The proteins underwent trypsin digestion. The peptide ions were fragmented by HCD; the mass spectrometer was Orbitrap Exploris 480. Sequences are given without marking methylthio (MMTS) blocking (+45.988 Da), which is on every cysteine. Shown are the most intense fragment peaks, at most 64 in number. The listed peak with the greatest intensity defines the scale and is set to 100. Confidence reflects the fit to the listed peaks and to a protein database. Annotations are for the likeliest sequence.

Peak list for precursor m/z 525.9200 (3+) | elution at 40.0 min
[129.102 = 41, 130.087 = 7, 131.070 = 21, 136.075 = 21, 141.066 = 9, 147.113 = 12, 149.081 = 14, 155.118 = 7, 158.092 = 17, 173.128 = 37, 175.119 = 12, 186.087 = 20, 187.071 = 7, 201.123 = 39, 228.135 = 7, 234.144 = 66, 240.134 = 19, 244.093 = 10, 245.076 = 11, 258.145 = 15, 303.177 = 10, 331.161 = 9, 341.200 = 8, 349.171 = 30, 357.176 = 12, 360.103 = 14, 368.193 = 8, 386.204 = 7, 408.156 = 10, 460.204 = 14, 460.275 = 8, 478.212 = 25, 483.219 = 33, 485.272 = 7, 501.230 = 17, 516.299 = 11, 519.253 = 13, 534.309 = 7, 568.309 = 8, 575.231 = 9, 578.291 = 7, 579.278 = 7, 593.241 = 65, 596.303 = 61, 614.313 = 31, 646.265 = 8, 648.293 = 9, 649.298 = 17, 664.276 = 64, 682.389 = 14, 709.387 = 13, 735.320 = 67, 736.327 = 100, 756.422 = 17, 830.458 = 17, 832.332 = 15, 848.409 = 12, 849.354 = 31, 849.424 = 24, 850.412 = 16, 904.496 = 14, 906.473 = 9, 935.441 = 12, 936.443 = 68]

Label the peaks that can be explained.
mz,ion
147.113,y1
234.144,y2
349.171,y3
478.212,y4
593.241,y5
664.276,y6
735.320,y7
849.354,y8
258.145,b2
386.204,b3
501.230,b4
614.313,b5
129.102,y1-H2O
130.087,y1-NH3
331.161,y3-H2O
460.204,y4-H2O
575.231,y5-H2O
646.265,y6-H2O
832.332,y8-NH3
240.134,b2-H2O
368.193,b3-H2O
483.219,b4-H2O
596.303,b5-H2O
709.387,b6-H2O
158.092,int(NA-CO)
186.087,int(NA)
187.071,int(AD)
228.135,int(IN)
244.093,int(QD)
245.076,int(DE)
357.176,int(QDL)
360.103,int(DED)
485.272,int(KQDL)

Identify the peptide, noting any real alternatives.
EKQDLINAADEDSK
Conf.: very high
Close rivals: none found
Probable second peptide in the scan: ISISESEGAR (2+, m/z 524.77): y1 175.119, b2 201.123, y3 303.177, y5 519.253, y6 648.293, y8 848.409, y9 935.441